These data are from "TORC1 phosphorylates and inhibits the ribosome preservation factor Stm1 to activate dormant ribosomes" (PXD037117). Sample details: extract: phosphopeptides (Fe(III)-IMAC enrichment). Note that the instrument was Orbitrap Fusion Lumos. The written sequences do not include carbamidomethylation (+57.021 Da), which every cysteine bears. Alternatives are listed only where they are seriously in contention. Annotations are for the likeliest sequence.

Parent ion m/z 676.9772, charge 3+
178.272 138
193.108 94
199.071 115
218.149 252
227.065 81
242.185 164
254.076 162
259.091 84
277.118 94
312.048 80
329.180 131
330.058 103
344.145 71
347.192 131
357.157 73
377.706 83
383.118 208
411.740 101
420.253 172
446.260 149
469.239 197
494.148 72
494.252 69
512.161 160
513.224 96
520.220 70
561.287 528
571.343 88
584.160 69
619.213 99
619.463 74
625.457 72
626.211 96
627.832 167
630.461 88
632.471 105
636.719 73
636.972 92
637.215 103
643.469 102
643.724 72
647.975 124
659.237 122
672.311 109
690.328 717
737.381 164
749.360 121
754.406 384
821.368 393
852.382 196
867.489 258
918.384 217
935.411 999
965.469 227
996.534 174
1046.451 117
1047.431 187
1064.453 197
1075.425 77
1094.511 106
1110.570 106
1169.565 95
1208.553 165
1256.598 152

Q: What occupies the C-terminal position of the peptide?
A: K (lysine).

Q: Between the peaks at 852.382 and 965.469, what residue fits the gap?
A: The difference is 113.087, which corresponds to leucine or isoleucine (L/I), residue mass 113.084.

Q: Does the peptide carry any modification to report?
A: Yes, record phosphorylation on S6.

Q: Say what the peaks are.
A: y(2) +AK = 218.15, y(3) +E = 347.19, y(4) +V = 446.26, y(5) +D = 561.29, y(6) +E = 690.33, y(7) +M = 821.37, y(8) +N = 935.41, y(9) +E = 1064.45, b(2) +LK = 242.19, b(5) +ITD = 571.34, b(7) +S[Phospho]N = 852.38, b(8) +L = 965.47, b(9) +E = 1094.51, b(10) +N = 1208.55, y(3)-H2O = 329.18, y(8)-NH3 = 918.38, y(9)-H2O = 1046.45, y(9)-NH3 = 1047.43, b(7)-H3PO4 = 754.41, b(7)-H3PO4++ = 377.71, b(8)-H3PO4 = 867.49, b(9)-H3PO4 = 996.53, b(10)-H3PO4 = 1110.57, internal EDV = 344.15

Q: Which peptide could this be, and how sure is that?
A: LKITDS[Phospho]NLENMEDVEAK
Confidence in the match: 0.90
Alternatives: LKIT[Phospho]DSNLENMEDVEAK [0.05]